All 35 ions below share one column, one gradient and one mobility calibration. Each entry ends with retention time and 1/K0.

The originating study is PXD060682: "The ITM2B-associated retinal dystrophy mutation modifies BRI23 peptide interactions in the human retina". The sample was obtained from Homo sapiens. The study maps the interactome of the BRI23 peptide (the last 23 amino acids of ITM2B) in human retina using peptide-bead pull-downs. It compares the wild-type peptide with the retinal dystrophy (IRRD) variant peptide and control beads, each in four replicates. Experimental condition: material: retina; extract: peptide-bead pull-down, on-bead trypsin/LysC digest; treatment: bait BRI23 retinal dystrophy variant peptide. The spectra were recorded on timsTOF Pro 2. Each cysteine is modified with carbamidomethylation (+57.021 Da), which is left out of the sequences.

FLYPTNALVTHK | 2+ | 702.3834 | 27.3 min | 1.023
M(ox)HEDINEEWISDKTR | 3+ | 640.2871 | 20.7 min | 0.932
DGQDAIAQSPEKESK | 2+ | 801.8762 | 7.9 min | 1.091
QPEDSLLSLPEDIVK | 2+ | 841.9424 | 39.8 min | 1.103
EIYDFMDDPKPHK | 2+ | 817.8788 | 22.8 min | 1.075
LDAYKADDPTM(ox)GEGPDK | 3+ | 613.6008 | 14.3 min | 0.820
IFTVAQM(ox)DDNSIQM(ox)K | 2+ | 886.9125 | 31.6 min | 1.112
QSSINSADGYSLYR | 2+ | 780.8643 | 21.2 min | 1.030
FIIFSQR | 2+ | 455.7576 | 29.6 min | 0.814
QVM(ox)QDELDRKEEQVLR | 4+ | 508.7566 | 20.4 min | 0.818
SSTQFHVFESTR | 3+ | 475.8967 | 18.9 min | 0.777
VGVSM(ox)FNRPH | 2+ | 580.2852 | 18.3 min | 0.938
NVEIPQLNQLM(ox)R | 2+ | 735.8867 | 37.7 min | 1.021
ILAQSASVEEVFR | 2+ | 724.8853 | 31.0 min | 1.009
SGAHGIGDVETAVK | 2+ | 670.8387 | 14.3 min | 0.976
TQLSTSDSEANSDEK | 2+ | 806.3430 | 7.3 min | 1.041
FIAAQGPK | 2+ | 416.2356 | 10.4 min | 0.760
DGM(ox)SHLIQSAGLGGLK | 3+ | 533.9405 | 33.4 min | 0.820
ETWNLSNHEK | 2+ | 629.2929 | 12.9 min | 0.938
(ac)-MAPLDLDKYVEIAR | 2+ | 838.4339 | 41.9 min | 1.163
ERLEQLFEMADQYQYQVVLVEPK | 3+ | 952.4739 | 42.2 min | 1.156
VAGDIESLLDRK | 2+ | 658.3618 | 30.0 min | 0.985
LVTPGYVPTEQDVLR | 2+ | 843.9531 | 31.0 min | 1.088
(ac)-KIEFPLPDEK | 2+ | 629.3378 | 22.0 min | 0.977
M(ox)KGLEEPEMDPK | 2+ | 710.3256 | 12.5 min | 1.012
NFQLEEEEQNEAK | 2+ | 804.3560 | 17.7 min | 1.057
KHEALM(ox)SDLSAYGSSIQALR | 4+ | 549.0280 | 33.0 min | 0.886
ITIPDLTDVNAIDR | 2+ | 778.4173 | 37.0 min | 1.047
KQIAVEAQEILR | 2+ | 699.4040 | 24.1 min | 1.000
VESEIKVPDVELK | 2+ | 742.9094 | 27.4 min | 1.034
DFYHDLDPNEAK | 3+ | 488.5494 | 23.4 min | 0.778
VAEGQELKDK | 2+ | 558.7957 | 6.1 min | 0.899
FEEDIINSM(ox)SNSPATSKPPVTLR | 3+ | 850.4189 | 32.0 min | 0.978
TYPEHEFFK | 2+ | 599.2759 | 18.4 min | 0.939
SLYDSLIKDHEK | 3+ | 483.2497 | 24.3 min | 0.765